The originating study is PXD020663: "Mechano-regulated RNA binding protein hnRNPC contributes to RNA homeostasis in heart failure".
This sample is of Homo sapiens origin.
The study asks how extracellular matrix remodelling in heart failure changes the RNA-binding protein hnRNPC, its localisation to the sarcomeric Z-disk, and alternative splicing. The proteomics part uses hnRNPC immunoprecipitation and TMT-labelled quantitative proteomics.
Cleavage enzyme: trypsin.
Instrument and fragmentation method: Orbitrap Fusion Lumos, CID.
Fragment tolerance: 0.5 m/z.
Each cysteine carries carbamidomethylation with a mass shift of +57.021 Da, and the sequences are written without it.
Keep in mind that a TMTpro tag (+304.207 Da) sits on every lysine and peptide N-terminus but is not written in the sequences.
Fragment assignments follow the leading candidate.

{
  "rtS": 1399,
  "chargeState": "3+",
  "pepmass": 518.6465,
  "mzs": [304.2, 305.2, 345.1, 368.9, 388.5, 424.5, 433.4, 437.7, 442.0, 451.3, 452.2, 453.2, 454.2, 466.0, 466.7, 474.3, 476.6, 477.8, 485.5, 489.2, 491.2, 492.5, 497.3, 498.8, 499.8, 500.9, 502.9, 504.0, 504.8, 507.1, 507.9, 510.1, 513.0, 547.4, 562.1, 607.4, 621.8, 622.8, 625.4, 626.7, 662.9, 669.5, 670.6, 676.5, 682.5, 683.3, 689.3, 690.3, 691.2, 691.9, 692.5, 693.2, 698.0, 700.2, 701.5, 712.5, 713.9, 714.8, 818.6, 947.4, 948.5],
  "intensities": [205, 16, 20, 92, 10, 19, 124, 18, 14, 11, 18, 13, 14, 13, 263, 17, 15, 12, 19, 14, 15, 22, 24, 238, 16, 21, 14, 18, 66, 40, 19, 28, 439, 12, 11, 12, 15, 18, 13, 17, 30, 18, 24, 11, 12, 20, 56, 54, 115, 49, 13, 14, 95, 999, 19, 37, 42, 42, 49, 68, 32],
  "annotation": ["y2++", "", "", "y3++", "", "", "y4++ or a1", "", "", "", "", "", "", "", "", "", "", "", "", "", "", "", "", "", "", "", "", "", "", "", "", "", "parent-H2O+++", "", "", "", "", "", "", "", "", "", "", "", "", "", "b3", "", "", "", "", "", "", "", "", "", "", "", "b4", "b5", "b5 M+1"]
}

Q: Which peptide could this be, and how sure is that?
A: RVEEEKR
Reliability: 95%